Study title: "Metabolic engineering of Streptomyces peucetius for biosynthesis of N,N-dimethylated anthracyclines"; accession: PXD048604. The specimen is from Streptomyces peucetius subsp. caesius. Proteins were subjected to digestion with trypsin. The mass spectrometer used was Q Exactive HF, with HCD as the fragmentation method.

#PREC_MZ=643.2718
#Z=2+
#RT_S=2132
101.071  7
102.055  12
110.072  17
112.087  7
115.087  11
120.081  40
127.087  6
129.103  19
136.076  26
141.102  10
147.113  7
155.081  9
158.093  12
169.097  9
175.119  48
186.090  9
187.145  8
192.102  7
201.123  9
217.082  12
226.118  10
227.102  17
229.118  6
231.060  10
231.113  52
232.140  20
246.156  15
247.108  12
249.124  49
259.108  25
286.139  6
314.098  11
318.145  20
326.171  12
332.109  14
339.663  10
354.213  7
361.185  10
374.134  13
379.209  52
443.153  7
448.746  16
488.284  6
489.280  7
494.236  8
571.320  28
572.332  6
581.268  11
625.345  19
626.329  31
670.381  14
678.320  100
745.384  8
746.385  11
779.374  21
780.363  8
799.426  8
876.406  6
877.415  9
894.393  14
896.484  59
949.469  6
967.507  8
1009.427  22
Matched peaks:
a1: 102.055
immonium R-NH3: 112.087
immonium F: 120.081
y1-NH3: 158.093
y1: 175.119
internal-DT: 217.082
internal-DD: 231.060
y2: 232.140
a2: 249.124
b2-H2O: 259.108
internal-TPS: 286.139
internal-DDT-H2O: 314.098
internal-DDT: 332.109
y6++: 339.663
b3-H2O: 374.134
y3: 379.209
y4: 494.236
y5: 581.268
y6: 678.320
y7: 779.374
y8: 894.393
y9: 1009.427
Proposed sequence: EFDDTPSDFGR
Conf.: 0.99
Other contenders: none close
Mods: none | Calculated mass: 1284.5259 Da | Precursor error: +2.5 ppm | Share of listed intensity explained: 47% | Backbone bonds with an ion: 9 of 10 | From protein: Transcription termination/antitermination protein NusA (nusA, A0ABY6IFQ4) | Protein positions: 74-84